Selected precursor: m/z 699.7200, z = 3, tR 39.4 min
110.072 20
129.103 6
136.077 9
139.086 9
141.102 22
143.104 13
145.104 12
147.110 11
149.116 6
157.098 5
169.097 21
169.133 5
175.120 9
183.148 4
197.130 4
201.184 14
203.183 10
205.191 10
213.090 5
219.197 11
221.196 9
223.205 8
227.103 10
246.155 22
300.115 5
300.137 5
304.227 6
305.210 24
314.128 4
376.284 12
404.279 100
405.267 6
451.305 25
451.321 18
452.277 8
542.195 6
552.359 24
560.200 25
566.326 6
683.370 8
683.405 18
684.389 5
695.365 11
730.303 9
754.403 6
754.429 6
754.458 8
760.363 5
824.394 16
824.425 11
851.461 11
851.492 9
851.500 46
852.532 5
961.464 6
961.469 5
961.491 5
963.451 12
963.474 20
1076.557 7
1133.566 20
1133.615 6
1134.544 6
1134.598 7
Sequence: [iTRAQ8plex]-VPESMDLGIPAMTK[iTRAQ8plex]
ID confidence: 99%
PTMs: an iTRAQ 8-plex tag on the N-terminus and an iTRAQ 8-plex tag on K14
Molecular formula: C78[13C]14H157N21[15N]2O27S2
Calculated mass: 2096.1471 Da
Precursor error: -4.3 ppm
Share of listed intensity explained: 41%
Bond coverage: 9 of 13
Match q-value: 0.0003
Organism: Felis catus
Ion assignments:
404.279 b1+
851.500 y5+
560.200 int PESMD
305.210 cleaved tag
552.359 y2+
1133.566 b8+
963.474 b6+
451.321 y1+
683.405 y3+
376.284 a1+
1076.557 b7+
754.429 y4+
300.137 int PAM

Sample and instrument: The sample derives from Felis catus. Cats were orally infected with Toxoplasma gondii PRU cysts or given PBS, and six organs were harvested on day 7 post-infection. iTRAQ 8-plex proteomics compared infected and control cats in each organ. Recorded for this sample: time: 7 days post-infection. Digestion protease: trypsin. Tandem mass spectra were obtained on TripleTOF 5600.